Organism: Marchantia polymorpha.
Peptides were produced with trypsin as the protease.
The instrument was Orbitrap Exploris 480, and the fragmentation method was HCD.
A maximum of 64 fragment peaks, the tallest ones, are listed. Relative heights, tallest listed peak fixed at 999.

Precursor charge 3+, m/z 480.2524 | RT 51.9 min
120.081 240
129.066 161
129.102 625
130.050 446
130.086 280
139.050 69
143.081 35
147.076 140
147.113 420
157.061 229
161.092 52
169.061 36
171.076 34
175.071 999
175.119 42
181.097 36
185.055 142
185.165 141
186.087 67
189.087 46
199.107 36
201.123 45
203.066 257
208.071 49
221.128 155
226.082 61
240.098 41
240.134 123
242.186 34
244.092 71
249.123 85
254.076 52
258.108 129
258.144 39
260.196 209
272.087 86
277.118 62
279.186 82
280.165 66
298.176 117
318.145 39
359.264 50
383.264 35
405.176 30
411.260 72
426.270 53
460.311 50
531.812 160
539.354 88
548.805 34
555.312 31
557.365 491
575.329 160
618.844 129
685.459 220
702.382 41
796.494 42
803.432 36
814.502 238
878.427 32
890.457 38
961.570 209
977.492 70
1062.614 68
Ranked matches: {"DSSSTFEKPTVLK": "99%"}
Calculated mass: 1437.7351 Da
Precursor error: +0.2 ppm
Explained intensity: 75%
Bonds covered: 11 of 12
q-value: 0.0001
Measured neutral mass: 1437.735 Da
Order taken from the database: D1-S2
Assignments:
175.071	a2+
129.102	y1-H2O+
557.365	y5+
147.113	y1+
130.086	y1-NH3+
203.066	b2+
120.081	immonium F
814.502	y7+
685.459	y6+
961.570	y8+
260.196	y2+
531.812	y9++
575.329	y10++
221.128	TF-CO internal
185.055	b2-H2O+
618.844	y11++
240.134	EK-H2O internal
298.176	PTV internal
539.354	y5-H2O+
272.087	b3-H2O+
249.123	TF internal
279.186	y5++
411.260	PTVL internal
1062.614	y9+
280.165	PTV-H2O internal
277.118	FE internal
426.270	KPTV internal
161.092	ST-CO internal
460.311	y4+
359.264	y3+
189.087	ST internal
201.123	TV internal
796.494	y7-H2O+
258.144	EK internal
199.107	PT internal
181.097	PT-H2O internal
171.076	ST-H2O internal
242.186	y2-H2O+